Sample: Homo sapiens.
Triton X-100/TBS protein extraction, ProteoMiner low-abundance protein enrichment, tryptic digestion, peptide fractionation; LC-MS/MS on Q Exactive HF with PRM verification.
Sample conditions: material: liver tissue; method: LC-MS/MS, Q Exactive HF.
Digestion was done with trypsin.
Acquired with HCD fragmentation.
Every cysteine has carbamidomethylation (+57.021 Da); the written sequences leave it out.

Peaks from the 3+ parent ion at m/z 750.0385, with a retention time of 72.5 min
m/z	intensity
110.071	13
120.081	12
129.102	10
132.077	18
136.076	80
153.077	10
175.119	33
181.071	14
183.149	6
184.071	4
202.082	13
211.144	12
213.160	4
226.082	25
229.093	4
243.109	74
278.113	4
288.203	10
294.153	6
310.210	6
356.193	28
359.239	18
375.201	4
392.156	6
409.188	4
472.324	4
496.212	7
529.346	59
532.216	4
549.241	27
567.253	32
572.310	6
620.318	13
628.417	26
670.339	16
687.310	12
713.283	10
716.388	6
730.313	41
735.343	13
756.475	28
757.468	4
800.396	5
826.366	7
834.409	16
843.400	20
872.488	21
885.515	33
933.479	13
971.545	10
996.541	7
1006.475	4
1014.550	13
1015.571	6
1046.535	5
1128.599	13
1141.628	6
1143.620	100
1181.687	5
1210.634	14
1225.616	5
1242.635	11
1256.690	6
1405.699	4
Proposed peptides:
* (+43.01)-HIDSAYLYNNEEQVGLAIR - 99%
Modified residues: carbamylation on the N-terminus | Theoretical neutral mass: 2247.0920 Da | Share of listed intensity explained: 51% | Backbone bonds with an ion: 18 of 18
Assignments: {"y1": 175.119, "y2": 288.203, "y3": 359.239, "y4": 472.324, "y5": 529.346, "y6": 628.417, "y7": 756.475, "y8": 885.515, "y9": 1014.550, "y10": 1128.599, "y11": 1242.635, "y12": 1405.699, "b1": 181.071, "b2": 294.153, "b3": 409.188, "b4": 496.212, "b5": 567.253, "b6": 730.313, "b7": 843.400, "b8": 1006.475, "y9-18": 996.541, "y11-17": 1225.616, "b5-18": 549.241, "a1": 153.077, "internal-NN": 229.093, "internal-YN": 278.113, "internal-YNN": 392.156, "H immonium": 110.071, "Y immonium": 136.076}